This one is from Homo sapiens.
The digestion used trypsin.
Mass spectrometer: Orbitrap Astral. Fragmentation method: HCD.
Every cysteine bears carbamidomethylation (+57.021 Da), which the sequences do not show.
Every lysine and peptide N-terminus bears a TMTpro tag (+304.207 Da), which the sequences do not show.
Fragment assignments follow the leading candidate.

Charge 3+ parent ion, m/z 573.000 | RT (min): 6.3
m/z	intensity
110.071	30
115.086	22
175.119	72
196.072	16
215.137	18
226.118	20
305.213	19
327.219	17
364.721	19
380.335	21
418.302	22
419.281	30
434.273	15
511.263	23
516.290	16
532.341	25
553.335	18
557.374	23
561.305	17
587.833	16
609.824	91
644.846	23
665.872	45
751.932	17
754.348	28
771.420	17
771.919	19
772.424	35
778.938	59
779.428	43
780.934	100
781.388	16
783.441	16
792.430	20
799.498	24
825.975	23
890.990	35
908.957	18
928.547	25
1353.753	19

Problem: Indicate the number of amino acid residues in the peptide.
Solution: Peptide length = 12 residues.

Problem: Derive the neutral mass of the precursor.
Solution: That works out to 1715.978 Da: (m/z − 1.00728) × 3.

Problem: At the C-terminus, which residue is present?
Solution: Arginine, i.e. R.

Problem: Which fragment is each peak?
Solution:
175.119  y1 +R
557.374  y5
799.498  y7 +LE
928.547  y8 +E
516.290  b6²⁺
665.872  b9²⁺ +EGL
772.424  b4-NH3
305.213  whole tag

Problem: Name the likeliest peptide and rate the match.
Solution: RQEAELEGLLVR (confidence 0.98)

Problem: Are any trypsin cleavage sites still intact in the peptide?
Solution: Missed after R1; count 1.

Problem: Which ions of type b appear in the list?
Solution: b6 and b9.

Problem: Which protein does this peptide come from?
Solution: Coiled-coil domain-containing protein 88B (CCDC88B, A6NC98), residues 1087 to 1098.